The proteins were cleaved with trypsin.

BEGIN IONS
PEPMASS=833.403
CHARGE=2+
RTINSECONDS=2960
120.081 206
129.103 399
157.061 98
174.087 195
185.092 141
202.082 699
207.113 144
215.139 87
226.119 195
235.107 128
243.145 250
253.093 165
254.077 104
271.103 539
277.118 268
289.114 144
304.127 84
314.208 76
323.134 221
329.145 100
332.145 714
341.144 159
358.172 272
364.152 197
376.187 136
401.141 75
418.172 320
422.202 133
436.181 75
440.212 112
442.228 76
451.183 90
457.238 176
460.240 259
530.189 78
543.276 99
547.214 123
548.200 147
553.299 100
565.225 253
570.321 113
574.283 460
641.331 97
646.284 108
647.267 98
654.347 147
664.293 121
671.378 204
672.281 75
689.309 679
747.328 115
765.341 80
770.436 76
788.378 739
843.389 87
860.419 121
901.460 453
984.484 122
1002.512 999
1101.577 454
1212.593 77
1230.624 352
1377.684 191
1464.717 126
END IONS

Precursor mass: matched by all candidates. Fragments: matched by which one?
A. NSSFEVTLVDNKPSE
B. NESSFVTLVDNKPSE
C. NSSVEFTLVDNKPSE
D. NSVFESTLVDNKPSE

Option A.

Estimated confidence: secure
Explained peaks:
  332.145 y3
  460.240 y4
  574.283 y5
  689.309 y6
  788.378 y7
  901.460 y8
  1002.512 y9
  1101.577 y10
  1230.624 y11
  1377.684 y12
  1464.717 y13
  202.082 b2
  289.114 b3
  436.181 b4
  565.225 b5
  664.293 b6
  765.341 b7
  442.228 y4-H2O
  672.281 y6-NH3
  271.103 b3-H2O
  418.172 b4-H2O
  547.214 b5-H2O
  548.200 b5-NH3
  646.284 b6-H2O
  647.267 b6-NH3
  747.328 b7-H2O
  860.419 b8-H2O
  174.087 a2
  185.092 internal PS
  207.113 internal SF-CO
  215.139 internal TL
  235.107 internal SF
  243.145 internal NK
  277.118 internal FE
  314.208 internal VTL
  329.145 internal VDN
  358.172 internal DNK
  364.152 internal SFE
  376.187 internal FEV
  451.183 internal SSFE
  457.238 internal VDNK
  120.081 imm(F)